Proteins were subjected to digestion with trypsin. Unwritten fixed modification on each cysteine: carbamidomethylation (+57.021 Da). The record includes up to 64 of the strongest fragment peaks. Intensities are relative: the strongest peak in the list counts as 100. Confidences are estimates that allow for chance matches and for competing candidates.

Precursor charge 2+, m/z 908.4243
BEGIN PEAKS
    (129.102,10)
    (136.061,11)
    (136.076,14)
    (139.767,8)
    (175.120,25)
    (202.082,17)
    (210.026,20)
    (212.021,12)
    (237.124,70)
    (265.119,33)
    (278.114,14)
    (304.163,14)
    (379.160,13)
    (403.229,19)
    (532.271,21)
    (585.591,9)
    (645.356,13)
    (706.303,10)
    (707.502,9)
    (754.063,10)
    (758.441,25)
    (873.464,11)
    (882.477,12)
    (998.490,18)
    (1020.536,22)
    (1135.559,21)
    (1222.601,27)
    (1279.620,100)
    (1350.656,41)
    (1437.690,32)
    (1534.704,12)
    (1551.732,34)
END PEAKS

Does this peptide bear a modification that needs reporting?
No modification to report.

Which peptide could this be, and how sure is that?
TYNSAGSDFDLLEVER
Estimated probability: 0.99
Could also be: none

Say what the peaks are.
imm Y	136.076
y1	175.120
int. NS	202.082
a2	237.124
b2	265.119
int. YN	278.114
y2	304.163
b3	379.160
y3	403.229
y4	532.271
y5	645.356
y6	758.441
y7	873.464
y8	1020.536
y9	1135.559
y10	1222.601
y11	1279.620
y12	1350.656
y13	1437.690
y14-NH3	1534.704
y14	1551.732

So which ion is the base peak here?
m/z: 1279.620 | Ion: y11 | Description: the last 11 residues (GSDFDLLEVER), charge 1+

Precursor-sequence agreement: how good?
Theoretical m/z = 908.4234, thus error = +1.0 ppm.

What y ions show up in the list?
y1, y2, y3, y4, y5, y6, y7, y8, y9, y10, y11, y12, y13 and y14.

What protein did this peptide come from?
ATPase (D7S40_03480, A0A641AAP1), residues 152 to 167 (not unique: other genes encoding it, 8).